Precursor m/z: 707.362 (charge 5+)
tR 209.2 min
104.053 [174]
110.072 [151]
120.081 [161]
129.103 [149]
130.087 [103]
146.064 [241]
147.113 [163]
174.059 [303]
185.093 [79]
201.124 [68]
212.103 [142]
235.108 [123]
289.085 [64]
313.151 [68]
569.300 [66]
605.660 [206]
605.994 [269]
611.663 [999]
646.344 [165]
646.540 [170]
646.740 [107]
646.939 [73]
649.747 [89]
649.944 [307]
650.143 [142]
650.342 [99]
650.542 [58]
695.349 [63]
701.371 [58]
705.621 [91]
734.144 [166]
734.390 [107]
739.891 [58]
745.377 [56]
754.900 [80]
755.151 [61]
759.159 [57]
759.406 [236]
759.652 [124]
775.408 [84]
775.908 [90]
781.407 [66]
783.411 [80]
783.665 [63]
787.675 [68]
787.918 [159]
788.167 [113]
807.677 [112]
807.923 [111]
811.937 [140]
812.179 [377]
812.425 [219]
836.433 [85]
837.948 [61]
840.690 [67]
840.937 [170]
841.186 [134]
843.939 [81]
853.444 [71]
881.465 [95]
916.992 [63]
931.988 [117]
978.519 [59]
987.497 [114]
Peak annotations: imm M at 104.053; imm H at 110.072; y1-H2O+ at 129.103; y1-NH3+ at 130.087; a1+ at 146.064; y1+ at 147.113; b1+ at 174.059; b2+ at 289.085; internal PNT at 313.151; y16+++ at 611.663; y29^5 at 649.747; y29^5 13C at 649.944; y29^5 13C2 at 650.143; y29^5 13C3 at 650.342; y16++ at 916.992; y8-NH3+ at 978.519
Top hit: (+42.01)-MDPNTIIEALRGTMDPALREAAERQLNEAHK
Estimated confidence: low, 60%

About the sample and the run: This sample is of Homo sapiens origin. Sample details: method: Q Exactive, LC-MS/MS. Enzyme used for proteolysis: trypsin. The experiment used HCD for fragmentation.